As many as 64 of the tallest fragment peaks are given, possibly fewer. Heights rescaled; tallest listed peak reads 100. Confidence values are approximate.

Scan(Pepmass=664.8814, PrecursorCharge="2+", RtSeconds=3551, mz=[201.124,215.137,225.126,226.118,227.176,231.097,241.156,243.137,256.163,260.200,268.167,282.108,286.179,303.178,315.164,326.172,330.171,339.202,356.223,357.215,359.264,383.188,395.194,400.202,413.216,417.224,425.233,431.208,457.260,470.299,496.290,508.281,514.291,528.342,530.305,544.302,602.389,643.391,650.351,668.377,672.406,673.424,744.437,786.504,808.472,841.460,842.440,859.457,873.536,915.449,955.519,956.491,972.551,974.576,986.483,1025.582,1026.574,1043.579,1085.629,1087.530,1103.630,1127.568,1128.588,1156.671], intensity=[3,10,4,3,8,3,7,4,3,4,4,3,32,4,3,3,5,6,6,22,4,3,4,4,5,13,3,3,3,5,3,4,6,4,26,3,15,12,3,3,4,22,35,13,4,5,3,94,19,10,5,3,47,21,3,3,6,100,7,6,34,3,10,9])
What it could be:
#1 TAIAIDTIINQR: almost certain
Monoisotopic mass: 1327.7460 Da; Matched intensity: 60%; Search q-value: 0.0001; From protein: ATP synthase subunit alpha (LOC110536328, A0A8C7QQY1); Organism: Oncorhynchus mykiss; Neutral mass: 1327.748 Da
Marked peaks: y2 at 303.178, y3 at 417.224, y4 at 530.305, y5 at 643.391, y6 at 744.437, y7 at 859.457, y8 at 972.551, y9 at 1043.579, y10 at 1156.671, b3 at 286.179, b4 at 357.215, b5 at 470.299, b10 at 1026.574, y7-H2O at 841.460, y7-NH3 at 842.440, y8-NH3 at 955.519, y9-H2O at 1025.582, b3-H2O at 268.167, b4-H2O at 339.202, II internal at 227.176

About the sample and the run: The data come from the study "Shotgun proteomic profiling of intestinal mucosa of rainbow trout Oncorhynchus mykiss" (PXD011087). In terms of species, the sample is from Oncorhynchus mykiss. The sample: material: posterior intestinal mucosa; treatment: mock exposure (sterile tryptic soya broth); time: 3 days post exposure; extract: FASP tryptic digest. The protein sample was treated with trypsin for digestion. Instrument: TripleTOF 5600.